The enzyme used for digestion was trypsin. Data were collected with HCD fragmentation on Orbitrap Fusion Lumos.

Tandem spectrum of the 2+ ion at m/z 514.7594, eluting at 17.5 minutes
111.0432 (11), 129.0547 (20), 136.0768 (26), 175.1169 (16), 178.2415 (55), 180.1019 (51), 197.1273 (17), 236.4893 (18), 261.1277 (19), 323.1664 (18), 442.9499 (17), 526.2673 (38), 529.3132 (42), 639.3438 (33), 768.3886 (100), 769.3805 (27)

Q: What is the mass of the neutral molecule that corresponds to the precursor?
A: Subtract 1.00728 from the m/z and multiply the result by 2: 1027.504 Da.

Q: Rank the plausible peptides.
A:
- LM[+15.9949]EISTYR: 0.99

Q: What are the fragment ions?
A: 136.0768 (Y immonium); 175.1169 (y1); 197.1273 (b2-CH4SO); 261.1277 (b2); 526.2673 (y4); 639.3438 (y5); 768.3886 (y6)

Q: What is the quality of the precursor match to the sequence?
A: m/z calculated: 514.7577. Resulting error: +3.3 ppm.

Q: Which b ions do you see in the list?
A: b2.

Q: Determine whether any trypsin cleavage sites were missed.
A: No missed cleavages.

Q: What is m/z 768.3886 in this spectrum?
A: Identity of m/z 768.3886: y6 - the last 6 residues (EISTYR), charge 1+.